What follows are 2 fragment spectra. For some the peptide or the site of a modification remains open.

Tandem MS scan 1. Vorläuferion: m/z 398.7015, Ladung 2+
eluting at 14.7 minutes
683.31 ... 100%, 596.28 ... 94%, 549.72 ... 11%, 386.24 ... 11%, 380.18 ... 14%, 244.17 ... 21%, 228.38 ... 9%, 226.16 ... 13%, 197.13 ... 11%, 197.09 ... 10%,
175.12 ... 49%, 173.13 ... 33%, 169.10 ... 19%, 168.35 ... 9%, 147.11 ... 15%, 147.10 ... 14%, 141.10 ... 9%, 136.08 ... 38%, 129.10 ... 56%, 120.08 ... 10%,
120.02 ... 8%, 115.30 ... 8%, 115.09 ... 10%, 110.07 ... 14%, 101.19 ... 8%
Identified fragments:
  683.31 y7
  596.28 y6
  175.12 y1
  136.08 imm Y
  173.13 a2
Best hit: ISGGYGSR
Estimated confidence: 0.65

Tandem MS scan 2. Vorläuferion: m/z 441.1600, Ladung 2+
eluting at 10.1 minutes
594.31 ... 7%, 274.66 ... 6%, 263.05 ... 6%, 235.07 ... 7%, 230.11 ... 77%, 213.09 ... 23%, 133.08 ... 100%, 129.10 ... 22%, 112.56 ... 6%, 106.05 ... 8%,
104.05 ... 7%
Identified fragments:
  230.11 y2
  213.09 y2-NH3
  235.07 b2
  104.05 imm M
Best hit: M(+15.99)SGEC(+57.02)APN
Estimated confidence: 0.70

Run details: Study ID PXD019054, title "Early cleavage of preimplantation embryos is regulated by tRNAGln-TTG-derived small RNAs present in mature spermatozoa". Derived from Sus scrofa domesticus. Sample details: material: mature oocyte lysate; extract: RNA pull-down eluate. Digestion protease: trypsin. Tandem mass spectra were obtained on Q Exactive HF.